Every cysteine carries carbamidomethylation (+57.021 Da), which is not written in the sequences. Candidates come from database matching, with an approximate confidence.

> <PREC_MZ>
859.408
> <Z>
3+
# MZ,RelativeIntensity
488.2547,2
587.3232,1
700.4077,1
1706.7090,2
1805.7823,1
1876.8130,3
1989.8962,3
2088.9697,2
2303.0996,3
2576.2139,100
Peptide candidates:
  ICK(+86.04)VLAVNQENEHLMEDYER (0.40)
Precursor neutral mass: 2575.202 Da
Labelled peaks: 488.2547 = b3 | 587.3232 = b4 | 700.4077 = b5 | 1706.7090 = y13 | 1805.7823 = y14 | 1876.8130 = y15 | 1989.8962 = y16 | 2088.9697 = y17 | 2303.0996 = y18 | 2576.2139 = parent

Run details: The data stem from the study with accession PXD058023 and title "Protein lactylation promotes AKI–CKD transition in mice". organism=Mus musculus. Conditions of this sample: material: kidney. The protease used was trypsin. The mass spectrometer was timsTOF Pro. The software merged each recognised isotope cluster into one peak at charge 1.